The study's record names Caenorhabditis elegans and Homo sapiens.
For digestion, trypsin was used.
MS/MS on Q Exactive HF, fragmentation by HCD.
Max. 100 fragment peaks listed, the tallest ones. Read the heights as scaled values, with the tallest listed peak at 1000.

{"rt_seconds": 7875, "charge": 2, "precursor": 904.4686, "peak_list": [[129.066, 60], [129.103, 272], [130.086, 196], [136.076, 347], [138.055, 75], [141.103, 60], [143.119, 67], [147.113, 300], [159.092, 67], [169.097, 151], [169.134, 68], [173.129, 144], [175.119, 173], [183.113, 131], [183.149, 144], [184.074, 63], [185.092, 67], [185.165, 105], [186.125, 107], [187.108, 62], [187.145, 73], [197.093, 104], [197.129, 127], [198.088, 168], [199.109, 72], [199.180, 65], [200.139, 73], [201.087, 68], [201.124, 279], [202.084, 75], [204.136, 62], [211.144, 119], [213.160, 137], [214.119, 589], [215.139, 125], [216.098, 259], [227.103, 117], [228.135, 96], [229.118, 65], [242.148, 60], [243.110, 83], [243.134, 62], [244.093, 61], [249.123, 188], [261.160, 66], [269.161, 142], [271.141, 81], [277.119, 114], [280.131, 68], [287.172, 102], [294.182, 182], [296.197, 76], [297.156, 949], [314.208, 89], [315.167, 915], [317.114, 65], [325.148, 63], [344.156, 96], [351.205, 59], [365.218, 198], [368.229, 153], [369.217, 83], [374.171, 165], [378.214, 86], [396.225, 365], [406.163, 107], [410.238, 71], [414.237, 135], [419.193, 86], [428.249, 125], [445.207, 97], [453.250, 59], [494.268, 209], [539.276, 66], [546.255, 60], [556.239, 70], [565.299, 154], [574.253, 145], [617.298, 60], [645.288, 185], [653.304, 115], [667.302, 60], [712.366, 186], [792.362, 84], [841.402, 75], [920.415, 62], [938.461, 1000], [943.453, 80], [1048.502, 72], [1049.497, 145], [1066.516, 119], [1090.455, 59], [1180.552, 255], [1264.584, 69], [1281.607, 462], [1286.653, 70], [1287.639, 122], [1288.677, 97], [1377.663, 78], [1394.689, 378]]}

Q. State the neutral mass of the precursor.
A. Take the m/z, subtract 1.00728, multiply what remains by 2, and you get 1806.923 Da.

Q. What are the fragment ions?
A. {"y1 +K": 147.113, "y2 +F": 294.182, "y3 +A": 365.218, "y5 +AE": 565.299, "y6 +F": 712.366, "y7 +E": 841.402, "y8 +P": 938.461, "y9 +Q": 1066.516, "y10 +N": 1180.552, "y11 +T": 1281.607, "y12 +L": 1394.689, "b2 +VN": 214.119, "b3 +T": 315.167, "b4 +V": 414.237, "y1-H2O": 129.103, "y1-NH3": 130.086, "y9-H2O": 1048.502, "y9-NH3": 1049.497, "y11-NH3": 1264.584, "y12-NH3": 1377.663, "b2-NH3": 197.093, "b3-H2O": 297.156, "b4-H2O": 396.225, "a2": 186.125, "a3": 287.172, "int. TV-CO": 173.129, "int. TV-H2O": 183.113, "int. VL-CO": 185.165, "int. LT-CO": 187.145, "int. LT-H2O": 197.129, "int. NT-H2O": 198.088, "int. PE-CO": 199.109, "int. AE": 201.087, "int. TV": 201.124, "int. VL": 213.160, "int. LT": 215.139, "int. NT": 216.098, "int. PE": 227.103, "int. NQ": 243.110, "int. EF-CO": 249.123, "int. EF": 277.119, "int. TVL-H2O": 296.197, "int. TVL": 314.208, "int. TNQ": 344.156, "int. PEF": 374.171, "int. FAEA": 419.193, "int. NTVL": 428.249, "int. PEFA": 445.207, "int. PEFAE": 574.253, "int. PEFAEA": 645.288}

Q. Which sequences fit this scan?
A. VNTVLTNQPEFAEAFK - 99%

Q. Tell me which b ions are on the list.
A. b2, b3 and b4.

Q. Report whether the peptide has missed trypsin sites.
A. Count: 0.